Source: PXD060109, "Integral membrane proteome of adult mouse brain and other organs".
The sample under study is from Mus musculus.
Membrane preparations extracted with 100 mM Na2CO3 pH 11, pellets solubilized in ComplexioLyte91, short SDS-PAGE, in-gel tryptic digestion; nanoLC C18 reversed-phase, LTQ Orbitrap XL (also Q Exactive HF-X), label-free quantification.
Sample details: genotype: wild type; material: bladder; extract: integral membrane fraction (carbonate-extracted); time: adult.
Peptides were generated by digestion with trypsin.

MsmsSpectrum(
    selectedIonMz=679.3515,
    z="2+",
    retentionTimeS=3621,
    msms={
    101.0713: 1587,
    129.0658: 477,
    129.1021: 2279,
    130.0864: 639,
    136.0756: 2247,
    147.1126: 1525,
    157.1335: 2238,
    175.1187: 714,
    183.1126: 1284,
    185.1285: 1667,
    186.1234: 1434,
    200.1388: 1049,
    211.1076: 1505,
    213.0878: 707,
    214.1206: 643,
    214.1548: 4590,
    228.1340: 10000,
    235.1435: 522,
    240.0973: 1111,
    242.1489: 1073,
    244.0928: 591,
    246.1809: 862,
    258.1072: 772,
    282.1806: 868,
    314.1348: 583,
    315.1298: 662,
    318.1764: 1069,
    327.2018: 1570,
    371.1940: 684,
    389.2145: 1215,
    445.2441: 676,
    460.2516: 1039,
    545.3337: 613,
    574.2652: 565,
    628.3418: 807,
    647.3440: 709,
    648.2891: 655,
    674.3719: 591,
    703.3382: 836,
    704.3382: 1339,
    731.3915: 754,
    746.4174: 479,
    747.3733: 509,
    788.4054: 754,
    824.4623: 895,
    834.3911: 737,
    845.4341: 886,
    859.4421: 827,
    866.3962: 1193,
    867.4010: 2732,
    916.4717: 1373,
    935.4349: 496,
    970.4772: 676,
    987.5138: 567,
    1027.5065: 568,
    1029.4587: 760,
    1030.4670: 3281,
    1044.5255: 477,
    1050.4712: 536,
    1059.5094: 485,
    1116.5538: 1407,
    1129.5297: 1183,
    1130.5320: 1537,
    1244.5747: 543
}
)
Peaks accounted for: {"y1 +K": 147.1126, "y2 +V": 246.1809, "y4 +LE(cam)": 545.3337, "y5 +E": 674.3719, "y6 +G": 731.3915, "y7 +N": 845.4341, "y8 +A": 916.4717, "y9 +Q": 1044.5255, "b2 +AL": 185.1285, "y1-H2O": 129.1021, "y1-NH3": 130.0864, "y9-NH3": 1027.5065, "a2": 157.1335, "immonium Q": 101.0713}
Assignment: ALEQANGELE(cam)VK 0.65 or (cam)-ALEQANGELEVK 0.10 or ALEQANGE(cam)LEVK 0.05 or anything else 0.20